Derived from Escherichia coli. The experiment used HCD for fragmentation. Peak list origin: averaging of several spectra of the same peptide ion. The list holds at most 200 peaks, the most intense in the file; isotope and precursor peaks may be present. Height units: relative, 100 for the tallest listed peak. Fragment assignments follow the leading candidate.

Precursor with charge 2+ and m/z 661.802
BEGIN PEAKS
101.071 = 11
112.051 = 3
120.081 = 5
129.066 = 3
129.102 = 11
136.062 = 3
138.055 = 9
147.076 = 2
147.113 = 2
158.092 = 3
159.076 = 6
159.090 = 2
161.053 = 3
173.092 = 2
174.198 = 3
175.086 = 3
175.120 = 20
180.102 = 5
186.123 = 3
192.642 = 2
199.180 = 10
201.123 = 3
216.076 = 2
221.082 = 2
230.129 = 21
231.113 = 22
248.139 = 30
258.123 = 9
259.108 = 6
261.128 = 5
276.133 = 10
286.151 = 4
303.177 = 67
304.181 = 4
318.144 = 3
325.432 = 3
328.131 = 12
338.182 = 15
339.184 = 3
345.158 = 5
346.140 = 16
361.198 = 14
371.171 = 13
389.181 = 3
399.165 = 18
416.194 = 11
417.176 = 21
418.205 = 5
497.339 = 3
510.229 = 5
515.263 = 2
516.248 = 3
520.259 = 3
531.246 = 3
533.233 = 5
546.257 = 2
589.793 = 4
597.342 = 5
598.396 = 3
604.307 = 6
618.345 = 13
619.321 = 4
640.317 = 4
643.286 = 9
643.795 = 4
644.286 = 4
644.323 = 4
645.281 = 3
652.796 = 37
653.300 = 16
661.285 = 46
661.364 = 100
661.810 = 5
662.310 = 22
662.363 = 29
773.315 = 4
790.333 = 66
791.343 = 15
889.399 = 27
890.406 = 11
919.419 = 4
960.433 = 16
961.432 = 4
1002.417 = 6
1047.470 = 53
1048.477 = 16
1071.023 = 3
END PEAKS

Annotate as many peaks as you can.
175.120: y1
303.177: y2
418.205: y3
533.233: y4
790.333: y6
889.399: y7
960.433: y8
1047.470: y9
276.133: b2
158.092: y1-NH3
286.151: y2-NH3
643.286: y5-H2O
773.315: y6-NH3
258.123: b2-H2O
259.108: b2-NH3
345.158: b3-H2O
346.140: b3-NH3
416.194: b4-H2O
417.176: b4-NH3
515.263: b5-H2O
516.248: b5-NH3
645.281: b6-NH3
1002.417: b9-H2O
101.071: a1
248.139: a2
652.796: prec-H2O^2
661.810: prec^2
159.076: internal-SA
120.081: imm F
304.181: y2 iso1
644.286: y5-H2O iso1
653.300: prec-H2O^2 iso1
791.343: y6 iso1
890.406: y7 iso1
961.432: y8 iso1
1048.477: y9 iso1

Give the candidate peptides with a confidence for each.
1. QFSAVEQDDQR | 99%

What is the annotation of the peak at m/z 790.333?
Peak at m/z 790.333, assigned y6: the last 6 residues (EQDDQR), charge 1+.

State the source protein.
Outer-membrane lipoprotein carrier protein (lolA, P61316), residues 160 to 170.